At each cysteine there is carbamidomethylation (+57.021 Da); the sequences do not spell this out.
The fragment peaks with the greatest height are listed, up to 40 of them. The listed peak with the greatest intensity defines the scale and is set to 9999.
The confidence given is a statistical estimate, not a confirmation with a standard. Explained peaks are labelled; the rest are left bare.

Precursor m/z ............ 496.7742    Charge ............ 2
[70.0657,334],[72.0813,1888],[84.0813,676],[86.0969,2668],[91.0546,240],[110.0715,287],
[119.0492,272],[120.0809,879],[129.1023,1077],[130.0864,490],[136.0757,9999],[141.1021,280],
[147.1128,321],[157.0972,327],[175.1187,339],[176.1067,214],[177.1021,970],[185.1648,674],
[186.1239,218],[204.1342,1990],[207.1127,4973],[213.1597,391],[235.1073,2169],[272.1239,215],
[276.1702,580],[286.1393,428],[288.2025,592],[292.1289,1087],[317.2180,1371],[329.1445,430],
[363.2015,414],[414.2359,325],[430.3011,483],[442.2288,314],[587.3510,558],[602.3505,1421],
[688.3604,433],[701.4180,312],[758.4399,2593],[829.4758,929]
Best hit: unknown
Neutral mass: 991.534 Da

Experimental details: Sample conditions: method: data-dependent acquisition. Digestion: trypsin. For these spectra the fragmentation method was HCD.